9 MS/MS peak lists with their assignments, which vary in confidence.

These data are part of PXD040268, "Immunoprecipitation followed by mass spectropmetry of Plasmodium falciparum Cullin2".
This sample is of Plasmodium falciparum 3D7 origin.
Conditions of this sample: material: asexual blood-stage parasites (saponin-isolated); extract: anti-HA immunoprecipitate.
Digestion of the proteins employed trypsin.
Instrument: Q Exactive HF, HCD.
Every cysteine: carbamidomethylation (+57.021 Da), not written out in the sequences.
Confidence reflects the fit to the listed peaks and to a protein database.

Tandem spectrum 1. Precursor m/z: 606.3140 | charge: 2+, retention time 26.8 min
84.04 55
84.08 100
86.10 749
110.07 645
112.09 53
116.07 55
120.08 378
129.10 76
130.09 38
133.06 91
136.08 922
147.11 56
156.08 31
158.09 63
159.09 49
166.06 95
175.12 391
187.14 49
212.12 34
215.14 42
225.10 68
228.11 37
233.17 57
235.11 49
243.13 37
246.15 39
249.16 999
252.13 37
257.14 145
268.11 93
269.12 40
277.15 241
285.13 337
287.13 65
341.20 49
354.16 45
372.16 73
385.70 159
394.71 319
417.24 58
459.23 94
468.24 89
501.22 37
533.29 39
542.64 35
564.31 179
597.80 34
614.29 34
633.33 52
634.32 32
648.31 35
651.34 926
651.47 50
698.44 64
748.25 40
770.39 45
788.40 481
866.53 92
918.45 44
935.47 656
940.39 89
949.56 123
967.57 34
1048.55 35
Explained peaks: {"175.12": "y(1)", "417.24": "y(3)", "564.31": "y(4)", "651.34": "y(5)", "788.40": "y(6)", "394.71": "y(6)(2+)", "935.47": "y(7)", "468.24": "y(7)(2+)", "1048.55": "y(8)", "277.15": "b(2)", "648.31": "b(5)", "158.09": "y(1)-NH3", "287.13": "y(2)-NH3", "633.33": "y(5)-H2O", "634.32": "y(5)-NH3", "770.39": "y(6)-H2O", "385.70": "y(6)-H2O(2+)", "918.45": "y(7)-NH3", "459.23": "y(7)-H2O(2+)", "249.16": "a(2)", "597.80": "parent-NH3(2+)", "215.14": "IE-CO internal", "225.10": "HS internal", "235.11": "SF internal", "243.13": "IE internal", "257.14": "FH-CO internal", "285.13": "FH internal", "354.16": "FHS-H2O internal", "372.16": "FHS internal", "84.04": "imm. E-H2O", "86.10": "imm. L/I", "110.07": "imm. H", "112.09": "imm. R-NH3", "120.08": "imm. F", "136.08": "imm. Y"}
Assignment: YIFHSFIER (0.99)

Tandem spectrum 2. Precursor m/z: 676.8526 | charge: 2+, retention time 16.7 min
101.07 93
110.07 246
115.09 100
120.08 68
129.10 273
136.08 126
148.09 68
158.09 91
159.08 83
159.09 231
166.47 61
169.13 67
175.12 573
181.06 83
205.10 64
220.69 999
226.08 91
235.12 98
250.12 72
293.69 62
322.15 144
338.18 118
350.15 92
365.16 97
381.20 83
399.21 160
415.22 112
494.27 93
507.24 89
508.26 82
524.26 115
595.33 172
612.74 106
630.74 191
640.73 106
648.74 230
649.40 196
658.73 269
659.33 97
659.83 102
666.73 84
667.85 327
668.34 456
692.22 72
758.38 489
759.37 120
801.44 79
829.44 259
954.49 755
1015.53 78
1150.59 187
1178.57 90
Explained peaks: {"175.12": "y(1)", "338.18": "y(2)", "524.26": "y(3)", "758.38": "y(5)", "954.49": "y(7)", "399.21": "b(3)", "595.33": "b(5)", "829.44": "b(7)", "415.22": "b(7)(2+)", "1015.53": "b(8)", "508.26": "b(8)(2+)", "1178.57": "b(9)", "158.09": "y(1)-NH3", "507.24": "y(3)-NH3", "226.08": "b(2)-NH3", "381.20": "b(3)-H2O", "101.07": "a(1)", "801.44": "a(7)", "1150.59": "a(9)", "667.85": "parent-H2O(2+)", "668.34": "parent-NH3(2+)", "235.12": "PH internal", "110.07": "imm. H", "136.08": "imm. Y", "159.09": "imm. W"}
Assignment: QNRPVPHWYR (0.99)

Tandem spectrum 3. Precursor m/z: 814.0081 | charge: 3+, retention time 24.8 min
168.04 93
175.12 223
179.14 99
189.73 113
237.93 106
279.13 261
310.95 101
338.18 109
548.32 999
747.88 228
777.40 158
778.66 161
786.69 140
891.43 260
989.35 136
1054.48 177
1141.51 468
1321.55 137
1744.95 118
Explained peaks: {"175.12": "y(1)", "338.18": "y(2)", "548.32": "y(4)", "777.40": "y(6)", "891.43": "y(7)", "1054.48": "y(8)", "1141.51": "y(9)", "989.35": "b(8)"}
Assignment: M(ox)HNNM(ox)NTNFYSYNNDPIYR (0.90)

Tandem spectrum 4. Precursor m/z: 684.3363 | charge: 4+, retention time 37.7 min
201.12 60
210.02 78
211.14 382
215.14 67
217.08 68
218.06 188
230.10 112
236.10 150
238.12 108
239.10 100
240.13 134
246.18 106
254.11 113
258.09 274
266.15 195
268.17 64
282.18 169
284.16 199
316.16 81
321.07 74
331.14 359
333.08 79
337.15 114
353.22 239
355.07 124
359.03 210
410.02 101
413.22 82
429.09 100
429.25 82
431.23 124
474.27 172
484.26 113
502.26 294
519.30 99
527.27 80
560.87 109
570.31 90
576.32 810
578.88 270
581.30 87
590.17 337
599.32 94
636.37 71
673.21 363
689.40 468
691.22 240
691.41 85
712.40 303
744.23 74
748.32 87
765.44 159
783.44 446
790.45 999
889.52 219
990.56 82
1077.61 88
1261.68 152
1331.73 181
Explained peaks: {"246.18": "y(2)", "519.30": "y(4)", "576.32": "y(5)", "689.40": "y(6)", "790.45": "y(7)", "889.52": "y(8)", "990.56": "y(9)", "1077.61": "y(10)", "1261.68": "y(12)", "502.26": "b(5)", "599.32": "b(6)", "712.40": "b(7)", "783.44": "b(8)", "238.12": "b(3)-H2O", "484.26": "b(5)-H2O", "765.44": "b(8)-H2O", "474.27": "a(5)", "201.12": "TV internal", "211.14": "PL internal", "215.14": "TL internal", "217.08": "DT internal", "218.06": "CG internal", "230.10": "PC-CO internal", "258.09": "PC internal", "266.15": "PSV-H2O internal", "282.18": "PLA internal", "284.16": "PSV internal", "331.14": "LGC internal", "333.08": "CGD internal", "429.25": "FPLA internal", "431.23": "PSVF internal", "590.17": "PCCGD internal", "691.22": "PCCGDT internal"}
Assignment: APSVFPLAPCCGDTPSSTVTLGCLVK (0.99)

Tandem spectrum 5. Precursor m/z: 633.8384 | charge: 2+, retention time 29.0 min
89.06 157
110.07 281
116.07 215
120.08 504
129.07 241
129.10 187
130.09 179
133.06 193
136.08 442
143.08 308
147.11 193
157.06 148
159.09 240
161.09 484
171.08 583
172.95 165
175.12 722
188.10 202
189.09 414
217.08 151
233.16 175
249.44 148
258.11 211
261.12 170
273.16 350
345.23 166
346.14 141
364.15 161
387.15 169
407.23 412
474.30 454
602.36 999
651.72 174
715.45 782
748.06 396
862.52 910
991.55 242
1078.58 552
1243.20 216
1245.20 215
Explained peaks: {"175.12": "y(1)", "474.30": "y(4)", "602.36": "y(5)", "715.45": "y(6)", "862.52": "y(7)", "991.55": "y(8)", "1078.58": "y(9)", "189.09": "b(2)", "171.08": "b(2)-H2O", "258.11": "b(3)-H2O", "387.15": "b(4)-H2O", "161.09": "a(2)", "217.08": "SE internal", "346.14": "SEF-H2O internal", "364.15": "SEF internal", "120.08": "imm. F"}
Assignment: TSSEFIQSVIR (0.99)

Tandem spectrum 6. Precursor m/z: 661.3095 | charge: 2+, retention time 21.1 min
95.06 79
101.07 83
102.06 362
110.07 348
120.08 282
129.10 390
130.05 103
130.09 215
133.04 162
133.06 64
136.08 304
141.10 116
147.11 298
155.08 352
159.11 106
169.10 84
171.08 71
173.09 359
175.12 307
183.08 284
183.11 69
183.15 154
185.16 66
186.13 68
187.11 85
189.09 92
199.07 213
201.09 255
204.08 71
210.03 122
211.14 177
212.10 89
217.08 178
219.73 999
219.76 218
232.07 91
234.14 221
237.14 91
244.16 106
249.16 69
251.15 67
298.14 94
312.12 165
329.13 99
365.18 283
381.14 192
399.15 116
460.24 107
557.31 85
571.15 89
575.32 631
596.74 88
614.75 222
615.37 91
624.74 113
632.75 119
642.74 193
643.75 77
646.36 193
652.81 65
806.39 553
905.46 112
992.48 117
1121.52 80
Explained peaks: {"147.11": "y(1)", "234.14": "y(2)", "365.18": "y(3)", "575.32": "y(5)", "646.36": "y(6)", "806.39": "y(7)", "905.46": "y(8)", "992.48": "y(9)", "1121.52": "y(10)", "201.09": "b(2)", "129.10": "y(1)-H2O", "130.09": "y(1)-NH3", "557.31": "y(5)-H2O", "183.08": "b(2)-H2O", "312.12": "b(3)-H2O", "399.15": "b(4)-H2O", "102.06": "a(1)", "173.09": "a(2)", "329.13": "CAP internal", "133.04": "imm. C(cam)"}
Assignment: EAESVCAPIMSK (0.99)

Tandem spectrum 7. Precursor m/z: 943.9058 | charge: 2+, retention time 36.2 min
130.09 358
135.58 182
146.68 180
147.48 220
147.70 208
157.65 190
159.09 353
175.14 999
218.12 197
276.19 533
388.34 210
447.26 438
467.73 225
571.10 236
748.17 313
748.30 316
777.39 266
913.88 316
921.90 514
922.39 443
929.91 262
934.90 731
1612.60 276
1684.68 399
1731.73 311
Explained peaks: -
Assignment: unidentified

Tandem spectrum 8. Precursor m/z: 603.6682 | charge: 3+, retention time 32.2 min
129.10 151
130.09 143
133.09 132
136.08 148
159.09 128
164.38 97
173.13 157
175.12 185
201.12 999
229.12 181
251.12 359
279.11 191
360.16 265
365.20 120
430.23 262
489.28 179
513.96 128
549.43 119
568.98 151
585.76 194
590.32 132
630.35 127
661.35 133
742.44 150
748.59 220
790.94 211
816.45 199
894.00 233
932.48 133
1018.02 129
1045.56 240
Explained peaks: -
Assignment: not identified

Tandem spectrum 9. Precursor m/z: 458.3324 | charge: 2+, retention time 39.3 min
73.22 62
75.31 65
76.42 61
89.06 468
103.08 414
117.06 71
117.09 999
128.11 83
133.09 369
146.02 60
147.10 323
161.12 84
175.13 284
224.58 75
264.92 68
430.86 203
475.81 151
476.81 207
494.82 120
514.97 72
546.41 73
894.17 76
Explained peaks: -
Assignment: unidentified